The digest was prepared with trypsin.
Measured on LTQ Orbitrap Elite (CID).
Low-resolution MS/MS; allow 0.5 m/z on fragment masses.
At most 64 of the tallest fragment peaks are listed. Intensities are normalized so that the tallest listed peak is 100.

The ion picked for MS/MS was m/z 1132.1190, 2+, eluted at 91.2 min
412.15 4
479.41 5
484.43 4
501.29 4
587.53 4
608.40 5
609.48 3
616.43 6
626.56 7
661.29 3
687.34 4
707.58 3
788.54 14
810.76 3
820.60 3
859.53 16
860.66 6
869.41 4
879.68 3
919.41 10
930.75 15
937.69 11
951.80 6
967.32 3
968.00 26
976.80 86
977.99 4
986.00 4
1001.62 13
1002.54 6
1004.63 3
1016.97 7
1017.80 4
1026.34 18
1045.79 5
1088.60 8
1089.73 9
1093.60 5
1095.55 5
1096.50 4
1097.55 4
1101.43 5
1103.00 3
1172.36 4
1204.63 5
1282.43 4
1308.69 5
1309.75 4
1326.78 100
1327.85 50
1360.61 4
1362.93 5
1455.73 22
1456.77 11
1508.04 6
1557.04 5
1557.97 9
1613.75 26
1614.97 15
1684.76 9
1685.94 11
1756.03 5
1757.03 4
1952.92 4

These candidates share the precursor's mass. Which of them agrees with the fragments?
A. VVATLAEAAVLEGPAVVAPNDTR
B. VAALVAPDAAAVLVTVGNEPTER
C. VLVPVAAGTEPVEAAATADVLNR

C (VLVPVAAGTEPVEAAATADVLNR). Matched b and y ions stand at 2 for A, 5 for B and 17 for C.

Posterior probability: 99%
Matched peaks: {"y13": 1326.78, "y20 2+": 976.80, "y13 isotope": 1327.85, "y16": 1613.75, "y14": 1455.73, "y21 2+": 1026.34, "y8": 859.53, "y9": 930.75, "y7": 788.54, "y10": 1001.62, "y17 isotope": 1685.94, "b10": 937.69, "y14 isotope": 1456.77, "b10-H2O or y19-H2O 2+": 919.41, "y17": 1684.76, "y10 isotope": 1002.54, "y5": 616.43, "y8 isotope": 860.66, "y13-H2O": 1308.69, "y15": 1557.04, "y18": 1756.03, "y4": 501.29, "y6": 687.34, "y18 isotope": 1757.03, "y4-NH3": 484.43, "b8": 707.58}